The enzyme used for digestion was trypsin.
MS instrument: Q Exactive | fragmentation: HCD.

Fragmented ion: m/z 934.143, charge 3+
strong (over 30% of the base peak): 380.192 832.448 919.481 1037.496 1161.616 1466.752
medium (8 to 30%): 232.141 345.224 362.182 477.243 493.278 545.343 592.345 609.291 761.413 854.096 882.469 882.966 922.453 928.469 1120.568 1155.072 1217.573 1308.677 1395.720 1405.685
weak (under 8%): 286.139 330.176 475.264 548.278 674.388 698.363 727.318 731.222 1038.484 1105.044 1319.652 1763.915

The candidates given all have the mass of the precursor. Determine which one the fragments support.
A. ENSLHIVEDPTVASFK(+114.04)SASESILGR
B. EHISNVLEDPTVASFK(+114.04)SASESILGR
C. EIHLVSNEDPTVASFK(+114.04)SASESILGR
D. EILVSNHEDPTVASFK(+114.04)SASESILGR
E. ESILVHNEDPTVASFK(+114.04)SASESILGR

It's C: EIHLVSNEDPTVASFK(+114.04)SASESILGR.

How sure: 0.99
Annotation: 232.141 y2, 330.176 internal K(+114.04)S, 345.224 y3, 362.182 b3-18, 380.192 b3, 475.264 b4-18, 477.243 internal SFK(+114.04), 493.278 b4, 545.343 y5, 548.278 internal ASFK(+114.04), 592.345 b5, 609.291 b11-18^2, 674.388 y6, 698.363 y12^2, 761.413 y7, 832.448 y8, 882.469 y16^2, 882.966 y16^2 isotope, 919.481 y9, 922.453 b8, 928.469 precursor-17^3, 1037.496 b9, 1105.044 y20^2, 1161.616 y10, 1217.573 b11-18, 1308.677 y11, 1395.720 y12, 1405.685 b13, 1466.752 y13, 1763.915 y16